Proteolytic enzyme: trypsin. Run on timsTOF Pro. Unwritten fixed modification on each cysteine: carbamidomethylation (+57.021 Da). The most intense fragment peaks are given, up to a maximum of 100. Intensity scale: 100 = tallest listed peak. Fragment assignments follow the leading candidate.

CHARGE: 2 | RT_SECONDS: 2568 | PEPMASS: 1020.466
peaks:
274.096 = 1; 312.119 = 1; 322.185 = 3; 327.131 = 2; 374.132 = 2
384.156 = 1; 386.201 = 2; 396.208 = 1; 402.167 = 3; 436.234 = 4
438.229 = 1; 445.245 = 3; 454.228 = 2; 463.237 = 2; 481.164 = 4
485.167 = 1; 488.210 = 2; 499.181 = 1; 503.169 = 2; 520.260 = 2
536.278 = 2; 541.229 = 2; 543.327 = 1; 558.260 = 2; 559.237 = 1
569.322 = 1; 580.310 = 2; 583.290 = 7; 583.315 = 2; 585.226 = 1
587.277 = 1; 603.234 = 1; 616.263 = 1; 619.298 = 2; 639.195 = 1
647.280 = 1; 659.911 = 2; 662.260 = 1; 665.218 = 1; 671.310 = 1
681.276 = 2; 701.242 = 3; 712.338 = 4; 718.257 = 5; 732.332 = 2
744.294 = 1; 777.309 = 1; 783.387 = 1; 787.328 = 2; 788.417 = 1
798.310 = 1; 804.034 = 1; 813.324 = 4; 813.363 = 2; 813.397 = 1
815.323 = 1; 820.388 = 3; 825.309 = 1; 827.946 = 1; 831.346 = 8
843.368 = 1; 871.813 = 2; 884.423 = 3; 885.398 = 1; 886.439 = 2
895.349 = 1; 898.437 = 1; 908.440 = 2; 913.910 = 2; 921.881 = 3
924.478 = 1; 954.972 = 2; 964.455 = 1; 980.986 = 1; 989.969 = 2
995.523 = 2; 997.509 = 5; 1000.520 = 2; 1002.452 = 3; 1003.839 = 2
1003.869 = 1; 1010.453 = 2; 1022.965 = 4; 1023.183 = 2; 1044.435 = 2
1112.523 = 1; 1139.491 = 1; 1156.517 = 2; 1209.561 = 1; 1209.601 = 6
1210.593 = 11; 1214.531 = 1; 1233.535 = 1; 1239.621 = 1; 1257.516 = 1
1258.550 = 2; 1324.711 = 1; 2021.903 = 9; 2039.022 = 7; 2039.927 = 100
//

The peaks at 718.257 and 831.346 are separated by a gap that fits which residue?
The gap equals 113.089 and corresponds to leucine or isoleucine (L/I), which has a residue mass of 113.084.

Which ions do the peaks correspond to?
{"322.185": "y2", "384.156": "b4-18", "402.167": "b4", "436.234": "y3", "499.181": "b6-17", "583.290": "y4", "585.226": "b7-18", "603.234": "b7", "701.242": "b8-17", "712.338": "y5", "718.257": "b8", "783.387": "y6", "813.324": "b9-18", "831.346": "b9", "884.423": "y7", "997.509": "y8", "1112.523": "y9", "1139.491": "b12-17", "1156.517": "b12", "1209.601": "y10", "2039.927": "prec"}

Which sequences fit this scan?
NTGEGGSDLPDLTAEFNFR
Confidence in the match: very strong, 99%

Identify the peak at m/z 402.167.
m/z 402.167 = b4; the first 4 residues (NTGE), charge 1+.

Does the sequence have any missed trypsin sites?
No missed cleavages.

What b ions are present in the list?
b4, b7, b8, b9 and b12.